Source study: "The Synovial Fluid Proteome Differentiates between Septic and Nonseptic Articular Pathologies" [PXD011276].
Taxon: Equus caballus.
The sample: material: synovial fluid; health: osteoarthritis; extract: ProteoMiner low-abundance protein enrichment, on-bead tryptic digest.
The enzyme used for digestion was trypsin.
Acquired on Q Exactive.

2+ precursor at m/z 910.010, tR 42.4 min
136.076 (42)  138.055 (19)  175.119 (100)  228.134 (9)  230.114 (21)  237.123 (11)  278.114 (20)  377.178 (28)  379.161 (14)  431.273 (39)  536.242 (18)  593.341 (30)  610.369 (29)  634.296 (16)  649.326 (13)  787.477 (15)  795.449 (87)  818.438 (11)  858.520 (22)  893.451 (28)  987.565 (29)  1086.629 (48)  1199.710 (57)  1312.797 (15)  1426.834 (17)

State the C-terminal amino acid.
Arginine, symbol R.

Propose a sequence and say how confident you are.
GATYNIIVEALKDQKR (near certain, 99%)

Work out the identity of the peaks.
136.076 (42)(imm(Y))  138.055 (19)(n/a)  175.119 (100)(y1)  228.134 (9)(internal NI)  230.114 (21)(b3)  237.123 (11)(n/a)  278.114 (20)(internal YN)  377.178 (28)(n/a)  379.161 (14)(internal TYN)  431.273 (39)(y3)  536.242 (18)(n/a)  593.341 (30)(n/a)  610.369 (29)(n/a)  634.296 (16)(n/a)  649.326 (13)(n/a)  787.477 (15)(y6)  795.449 (87)(y13 2+)  818.438 (11)(n/a)  858.520 (22)(y7)  893.451 (28)(n/a)  987.565 (29)(y8)  1086.629 (48)(y9)  1199.710 (57)(y10)  1312.797 (15)(y11)  1426.834 (17)(y12)